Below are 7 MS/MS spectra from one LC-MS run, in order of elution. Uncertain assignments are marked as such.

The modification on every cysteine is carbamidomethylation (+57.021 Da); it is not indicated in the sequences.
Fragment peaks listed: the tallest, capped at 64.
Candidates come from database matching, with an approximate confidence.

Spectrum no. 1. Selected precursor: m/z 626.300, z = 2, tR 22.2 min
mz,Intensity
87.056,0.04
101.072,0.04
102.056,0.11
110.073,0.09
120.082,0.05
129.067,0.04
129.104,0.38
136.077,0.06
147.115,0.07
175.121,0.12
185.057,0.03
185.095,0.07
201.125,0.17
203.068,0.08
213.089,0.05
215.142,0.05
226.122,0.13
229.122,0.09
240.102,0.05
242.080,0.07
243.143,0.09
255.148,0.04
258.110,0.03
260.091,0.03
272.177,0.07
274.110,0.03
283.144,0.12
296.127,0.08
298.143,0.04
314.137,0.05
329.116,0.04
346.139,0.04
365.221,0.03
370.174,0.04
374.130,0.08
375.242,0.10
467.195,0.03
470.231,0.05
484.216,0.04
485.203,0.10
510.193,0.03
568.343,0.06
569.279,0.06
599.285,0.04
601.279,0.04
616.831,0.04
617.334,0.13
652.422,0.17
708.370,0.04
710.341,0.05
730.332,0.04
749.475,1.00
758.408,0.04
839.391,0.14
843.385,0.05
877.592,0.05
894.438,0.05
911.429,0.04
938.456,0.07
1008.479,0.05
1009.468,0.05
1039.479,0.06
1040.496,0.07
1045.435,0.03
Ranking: {"DPTVESEEAFK": 0.90}
Explained intensity: 22%
Cleavage: one end was not made by the enzyme
Order taken from the database: D1-P2, S6-E8, A9-F10
Peak identities: [(129.104, "y1-H2O"), (839.391, "y7"), (102.056, "immonium E"), (296.127, "b3-H2O"), (147.115, "y1"), (938.456, "y8"), (185.095, "a2"), (314.137, "b3"), (120.082, "immonium F"), (710.341, "y6"), (213.089, "b2"), (365.221, "y3")]

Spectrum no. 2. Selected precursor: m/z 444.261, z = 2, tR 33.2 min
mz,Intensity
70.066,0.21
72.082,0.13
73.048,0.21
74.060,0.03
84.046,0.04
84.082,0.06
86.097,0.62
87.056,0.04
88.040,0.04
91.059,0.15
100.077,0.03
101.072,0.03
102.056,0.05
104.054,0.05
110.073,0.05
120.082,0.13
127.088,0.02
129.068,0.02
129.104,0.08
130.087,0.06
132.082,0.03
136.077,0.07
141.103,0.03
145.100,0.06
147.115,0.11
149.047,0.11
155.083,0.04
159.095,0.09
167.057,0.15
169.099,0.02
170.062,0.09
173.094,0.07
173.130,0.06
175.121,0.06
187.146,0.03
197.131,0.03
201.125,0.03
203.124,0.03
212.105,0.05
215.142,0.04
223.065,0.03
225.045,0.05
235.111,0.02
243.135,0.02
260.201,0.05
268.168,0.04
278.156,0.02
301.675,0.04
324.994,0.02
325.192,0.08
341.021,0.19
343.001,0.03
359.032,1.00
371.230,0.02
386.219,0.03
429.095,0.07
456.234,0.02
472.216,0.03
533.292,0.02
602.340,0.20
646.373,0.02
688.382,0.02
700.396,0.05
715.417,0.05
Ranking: {"ATLPNIMK": 0.50}
Peak identities: [(86.097, "immonium L/I"), (70.066, "immonium P"), (602.340, "y5"), (147.115, "y1"), (129.104, "y1-H2O"), (325.192, "internal LPN"), (173.094, "b2"), (84.082, "immonium K-NH3"), (145.100, "a2"), (130.087, "y1-NH3"), (104.054, "immonium M"), (715.417, "y6"), (87.056, "immonium N"), (268.168, "b3-H2O"), (301.675, "y5++"), (155.083, "b2-H2O"), (74.060, "immonium T"), (278.156, "y2"), (456.234, "internal PNIM")]

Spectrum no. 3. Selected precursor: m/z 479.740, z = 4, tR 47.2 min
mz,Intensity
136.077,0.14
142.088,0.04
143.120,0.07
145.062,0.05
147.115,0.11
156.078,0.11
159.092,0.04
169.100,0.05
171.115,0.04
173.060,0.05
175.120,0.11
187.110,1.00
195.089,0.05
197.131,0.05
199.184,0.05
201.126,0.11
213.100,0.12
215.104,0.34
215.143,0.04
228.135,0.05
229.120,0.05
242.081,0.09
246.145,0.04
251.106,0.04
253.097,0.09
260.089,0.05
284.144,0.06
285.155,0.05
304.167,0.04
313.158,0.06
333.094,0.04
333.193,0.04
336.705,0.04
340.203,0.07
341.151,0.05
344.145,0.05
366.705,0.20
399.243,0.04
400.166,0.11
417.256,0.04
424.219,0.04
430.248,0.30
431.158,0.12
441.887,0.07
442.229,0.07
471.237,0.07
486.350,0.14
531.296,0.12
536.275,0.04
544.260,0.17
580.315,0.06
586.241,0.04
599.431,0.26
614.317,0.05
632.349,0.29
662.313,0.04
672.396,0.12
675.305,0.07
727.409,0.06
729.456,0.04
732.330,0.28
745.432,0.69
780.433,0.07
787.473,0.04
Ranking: {"DHFWLNEGHTVYLER": 0.80}
Peak identities: [(136.077, "immonium Y"), (175.120, "y1"), (400.166, "b3"), (253.097, "b2"), (780.433, "y6"), (580.315, "y4"), (586.241, "b4"), (304.167, "y2"), (399.243, "y3-H2O"), (159.092, "immonium W"), (417.256, "y3")]

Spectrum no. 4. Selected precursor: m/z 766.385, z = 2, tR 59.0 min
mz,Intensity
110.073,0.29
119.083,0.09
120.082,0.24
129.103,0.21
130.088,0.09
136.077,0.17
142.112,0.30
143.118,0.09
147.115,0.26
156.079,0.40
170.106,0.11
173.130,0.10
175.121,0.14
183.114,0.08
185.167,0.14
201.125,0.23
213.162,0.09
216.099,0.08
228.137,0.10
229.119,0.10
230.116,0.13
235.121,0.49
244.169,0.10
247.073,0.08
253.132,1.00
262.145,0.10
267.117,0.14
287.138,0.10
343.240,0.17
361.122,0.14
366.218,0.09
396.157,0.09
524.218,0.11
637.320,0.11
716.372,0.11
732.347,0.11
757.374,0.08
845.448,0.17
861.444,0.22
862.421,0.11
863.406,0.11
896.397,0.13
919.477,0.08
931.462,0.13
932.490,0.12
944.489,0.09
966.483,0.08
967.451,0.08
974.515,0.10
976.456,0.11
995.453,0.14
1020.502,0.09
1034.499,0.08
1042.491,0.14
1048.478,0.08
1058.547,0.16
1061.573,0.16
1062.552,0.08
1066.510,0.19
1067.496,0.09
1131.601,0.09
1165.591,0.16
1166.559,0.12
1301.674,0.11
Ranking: {"DMNLNVINEGGIDK": 0.90}
Explained intensity: 15%
Cleavage: one end was not made by the enzyme
Order taken from the database: D1-M2, N8-I12
Peak identities: [(147.115, "y1"), (129.103, "y1-H2O"), (845.448, "y8"), (1058.547, "y10"), (361.122, "b3"), (732.347, "y7"), (262.145, "y2"), (130.088, "y1-NH3"), (944.489, "y9"), (247.073, "b2"), (757.374, "prec-H2O++")]

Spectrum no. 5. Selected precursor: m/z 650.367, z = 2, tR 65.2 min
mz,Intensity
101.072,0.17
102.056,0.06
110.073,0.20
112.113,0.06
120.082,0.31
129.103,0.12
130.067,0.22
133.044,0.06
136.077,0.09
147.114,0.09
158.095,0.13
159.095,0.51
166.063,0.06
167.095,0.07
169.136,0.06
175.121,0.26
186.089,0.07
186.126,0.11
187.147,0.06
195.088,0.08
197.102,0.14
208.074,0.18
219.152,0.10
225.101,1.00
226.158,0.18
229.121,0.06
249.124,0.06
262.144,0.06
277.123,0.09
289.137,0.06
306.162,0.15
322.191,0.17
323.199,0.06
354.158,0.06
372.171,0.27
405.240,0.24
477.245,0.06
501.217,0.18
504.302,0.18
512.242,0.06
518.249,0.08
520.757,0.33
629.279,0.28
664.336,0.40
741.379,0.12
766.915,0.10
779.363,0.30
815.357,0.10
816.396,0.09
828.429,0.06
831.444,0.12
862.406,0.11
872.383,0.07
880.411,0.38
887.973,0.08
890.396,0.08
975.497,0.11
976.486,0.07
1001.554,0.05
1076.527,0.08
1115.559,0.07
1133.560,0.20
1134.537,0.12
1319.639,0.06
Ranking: {"NALNQVVLWDK": 0.35}
Peak identities: [(101.072, "immonium Q"), (158.095, "a2"), (129.103, "y1-H2O"), (147.114, "y1"), (186.089, "b2"), (262.144, "y2"), (1001.554, "y8")]

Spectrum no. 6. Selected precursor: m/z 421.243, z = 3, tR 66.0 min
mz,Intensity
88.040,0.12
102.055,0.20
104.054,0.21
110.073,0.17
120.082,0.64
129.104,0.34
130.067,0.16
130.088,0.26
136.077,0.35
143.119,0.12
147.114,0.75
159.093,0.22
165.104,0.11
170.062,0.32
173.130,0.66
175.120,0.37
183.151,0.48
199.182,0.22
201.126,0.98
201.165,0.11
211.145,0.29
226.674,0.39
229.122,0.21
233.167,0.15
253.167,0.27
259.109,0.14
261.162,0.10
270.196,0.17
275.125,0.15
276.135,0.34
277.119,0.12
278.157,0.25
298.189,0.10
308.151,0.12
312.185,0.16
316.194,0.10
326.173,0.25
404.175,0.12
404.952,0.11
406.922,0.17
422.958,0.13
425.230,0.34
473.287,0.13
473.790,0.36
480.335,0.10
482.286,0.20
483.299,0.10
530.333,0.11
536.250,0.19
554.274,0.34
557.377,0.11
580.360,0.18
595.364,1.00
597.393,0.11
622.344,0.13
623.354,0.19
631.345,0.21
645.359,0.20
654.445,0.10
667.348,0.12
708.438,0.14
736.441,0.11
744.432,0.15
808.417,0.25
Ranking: {"LRPLDIEFMK": 0.65, "LRPLDLEFMK": 0.35}
Peak identities for the first candidate: [(595.364, "b5"), (147.114, "y1"), (120.082, "immonium F"), (175.120, "b3-H2O++"), (129.104, "y1-H2O"), (554.274, "y4"), (425.230, "y3"), (253.167, "b2-NH3"), (130.088, "y1-NH3"), (326.173, "internal PLD"), (278.157, "y2"), (104.054, "immonium M"), (102.055, "immonium E"), (270.196, "b2"), (88.040, "immonium D"), (667.348, "y5"), (480.335, "b4"), (298.189, "b5++")]

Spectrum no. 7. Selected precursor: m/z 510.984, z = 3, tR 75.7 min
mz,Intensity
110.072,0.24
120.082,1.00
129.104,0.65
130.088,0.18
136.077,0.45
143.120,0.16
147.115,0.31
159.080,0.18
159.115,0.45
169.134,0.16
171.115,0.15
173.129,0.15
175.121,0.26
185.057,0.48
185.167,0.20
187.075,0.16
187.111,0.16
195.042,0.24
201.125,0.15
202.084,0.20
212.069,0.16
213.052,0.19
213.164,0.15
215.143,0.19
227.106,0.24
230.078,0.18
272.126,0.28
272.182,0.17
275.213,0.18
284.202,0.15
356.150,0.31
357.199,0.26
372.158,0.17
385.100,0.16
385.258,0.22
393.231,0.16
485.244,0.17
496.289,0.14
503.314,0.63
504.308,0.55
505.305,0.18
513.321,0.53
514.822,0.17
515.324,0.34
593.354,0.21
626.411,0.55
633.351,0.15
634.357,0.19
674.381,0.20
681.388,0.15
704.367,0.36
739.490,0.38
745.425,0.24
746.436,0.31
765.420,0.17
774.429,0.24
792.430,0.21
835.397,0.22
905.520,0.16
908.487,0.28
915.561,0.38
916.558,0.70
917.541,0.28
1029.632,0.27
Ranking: {"GVHVLQSALLQLPR": 0.99}
Explained intensity: 29%
Cleavage: one end was not made by the enzyme
Order taken from the database: G1-V4, L5-Q6, S7-A8, L12-P13
Peak identities: [(129.104, "a2"), (626.411, "y5"), (504.308, "y9-H2O++"), (513.321, "y4"), (739.490, "y6"), (704.367, "b7-NH3"), (175.121, "y1"), (110.072, "immonium H"), (774.429, "b8-H2O"), (385.258, "y3"), (792.430, "b8"), (634.357, "b6"), (505.305, "prec-NH3+++"), (905.520, "b9"), (393.231, "b4"), (496.289, "y4-NH3")]

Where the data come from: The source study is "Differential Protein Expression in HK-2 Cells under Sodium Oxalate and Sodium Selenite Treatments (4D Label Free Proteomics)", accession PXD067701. Source species: Homo sapiens. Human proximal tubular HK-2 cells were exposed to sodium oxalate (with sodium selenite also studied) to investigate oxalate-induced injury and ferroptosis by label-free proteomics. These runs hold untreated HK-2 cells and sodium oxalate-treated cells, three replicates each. Conditions of this sample: strain: HK-2; material: cells. The protein sample was treated with trypsin for digestion. MS instrument: Q Exactive | fragmentation: HCD.